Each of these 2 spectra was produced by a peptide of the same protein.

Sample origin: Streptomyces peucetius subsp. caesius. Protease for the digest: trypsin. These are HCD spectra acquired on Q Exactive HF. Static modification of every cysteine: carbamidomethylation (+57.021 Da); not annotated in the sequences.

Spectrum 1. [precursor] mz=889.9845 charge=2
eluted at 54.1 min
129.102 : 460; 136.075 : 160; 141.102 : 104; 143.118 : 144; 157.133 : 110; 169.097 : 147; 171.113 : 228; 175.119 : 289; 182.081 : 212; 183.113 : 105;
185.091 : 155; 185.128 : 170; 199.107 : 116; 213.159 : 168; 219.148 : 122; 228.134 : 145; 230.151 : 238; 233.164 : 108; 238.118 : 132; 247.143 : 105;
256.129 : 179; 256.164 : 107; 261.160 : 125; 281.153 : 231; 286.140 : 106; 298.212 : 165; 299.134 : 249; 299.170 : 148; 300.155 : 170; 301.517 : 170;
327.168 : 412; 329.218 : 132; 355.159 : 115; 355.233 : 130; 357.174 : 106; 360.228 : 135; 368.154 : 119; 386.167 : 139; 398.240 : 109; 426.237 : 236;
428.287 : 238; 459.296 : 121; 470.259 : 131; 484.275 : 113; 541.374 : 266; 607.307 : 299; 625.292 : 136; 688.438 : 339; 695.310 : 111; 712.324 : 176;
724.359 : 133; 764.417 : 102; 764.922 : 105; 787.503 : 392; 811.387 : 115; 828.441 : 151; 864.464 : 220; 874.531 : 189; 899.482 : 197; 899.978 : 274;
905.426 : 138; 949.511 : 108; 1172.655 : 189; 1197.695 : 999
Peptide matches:
1. TKVVLFVSPSNPTGAVY, 90%
Interpreted peaks:
  136.08 Y immonium
  182.08 y1
  228.13 int GAV
  230.15 b2
  238.12 int PTG-H2O
  256.13 int PTG
  281.15 y2
  299.13 int PSN
  327.17 int PTGA
  329.22 b3
  360.23 int VLF
  386.17 int SPSN
  426.24 int PTGAV
  428.29 b4
  459.30 int VVLF
  541.37 b5
  607.31 y6
  688.44 b6
  787.50 b7
  874.53 b8
  905.43 y9
  1172.66 b11

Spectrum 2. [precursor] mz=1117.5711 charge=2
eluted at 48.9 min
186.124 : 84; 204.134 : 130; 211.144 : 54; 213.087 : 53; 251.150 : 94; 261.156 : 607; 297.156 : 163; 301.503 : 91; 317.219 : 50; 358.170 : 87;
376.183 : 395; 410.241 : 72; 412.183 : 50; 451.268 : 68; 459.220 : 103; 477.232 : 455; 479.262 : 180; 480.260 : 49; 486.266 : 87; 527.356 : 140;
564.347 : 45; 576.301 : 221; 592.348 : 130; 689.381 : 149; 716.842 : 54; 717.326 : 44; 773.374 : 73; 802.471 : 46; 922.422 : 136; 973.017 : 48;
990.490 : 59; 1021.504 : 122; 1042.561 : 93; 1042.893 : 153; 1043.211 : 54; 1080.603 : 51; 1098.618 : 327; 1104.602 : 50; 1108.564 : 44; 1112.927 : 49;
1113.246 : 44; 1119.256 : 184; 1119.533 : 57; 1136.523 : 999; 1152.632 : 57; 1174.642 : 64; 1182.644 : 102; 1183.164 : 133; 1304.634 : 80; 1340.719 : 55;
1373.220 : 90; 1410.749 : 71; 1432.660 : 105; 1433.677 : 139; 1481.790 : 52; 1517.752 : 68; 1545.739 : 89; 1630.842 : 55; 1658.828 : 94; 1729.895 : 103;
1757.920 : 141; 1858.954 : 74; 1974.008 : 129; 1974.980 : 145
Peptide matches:
1. TLRDSGYEVDPAQILVTN[Deamidated]GGK, 99%
Interpreted peaks:
  186.12 y2-H2O
  204.13 y2
  213.09 int DP
  261.16 y3
  297.16 int PAQ
  358.17 y4-H2O
  376.18 y4
  410.24 int PAQI
  412.18 int DPAQ
  459.22 y5-H2O
  477.23 y5
  486.27 b4
  576.30 y6
  689.38 y7
  716.84 b13^2
  773.37 b14^2
  802.47 y8
  922.42 b8
  1021.50 b9
  1080.60 y11-H2O
  1098.62 y11
  1108.56 parent-H2O^2
  1136.52 b10
  1304.63 b12
  1432.66 b13
  1517.75 a14
  1545.74 b14
  1630.84 a15
  1658.83 b15
  1757.92 b16
  1858.95 b17
  1974.01 b18

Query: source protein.
Aminotransferase (OGH68_21660, A0ABY6IA23).

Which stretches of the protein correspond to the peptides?
TLRDSGYEVDPAQILVTNGGK (90-110), TKVVLFVSPSNPTGAVY (174-190).

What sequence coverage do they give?
9%, that is 38 of 408 residues.